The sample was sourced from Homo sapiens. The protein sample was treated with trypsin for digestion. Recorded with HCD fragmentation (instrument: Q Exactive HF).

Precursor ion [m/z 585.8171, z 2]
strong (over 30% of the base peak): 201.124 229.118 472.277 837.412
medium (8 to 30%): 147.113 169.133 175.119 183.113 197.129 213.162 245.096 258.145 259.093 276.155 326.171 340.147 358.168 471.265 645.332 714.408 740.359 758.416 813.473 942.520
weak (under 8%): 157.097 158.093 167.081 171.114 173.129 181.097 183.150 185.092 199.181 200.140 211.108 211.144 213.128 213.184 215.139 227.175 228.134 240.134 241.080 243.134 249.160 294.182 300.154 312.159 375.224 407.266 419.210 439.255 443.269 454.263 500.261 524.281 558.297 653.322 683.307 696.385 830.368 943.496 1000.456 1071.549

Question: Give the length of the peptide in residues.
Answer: 10 residues.

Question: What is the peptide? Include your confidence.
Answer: VEEVELPVEK
Conf.: 0.99

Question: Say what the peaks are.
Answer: y1 at 147.113; y2 at 276.155; y3 at 375.224; y4 at 472.277; y6 at 714.408; y7 at 813.473; y8 at 942.520; y9 at 1071.549; b2 at 229.118; y2-H2O at 258.145; y4-H2O at 454.263; y6-H2O at 696.385; b2-H2O at 211.108; b3-H2O at 340.147; a2 at 201.124; int PV-CO at 169.133; int LP-CO at 183.150; int PV at 197.129; int LP at 211.144; int EL-CO at 215.139; int EE-H2O at 241.080; int EL at 243.134; int EE at 259.093; int PVE at 326.171; int VELP at 439.255

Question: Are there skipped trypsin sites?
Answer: No missed cleavages.

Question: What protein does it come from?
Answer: Protein arginine N-methyltransferase 1 (PRMT1, Q99873), residues 146 to 155 (other genes whose proteins hold it: 1).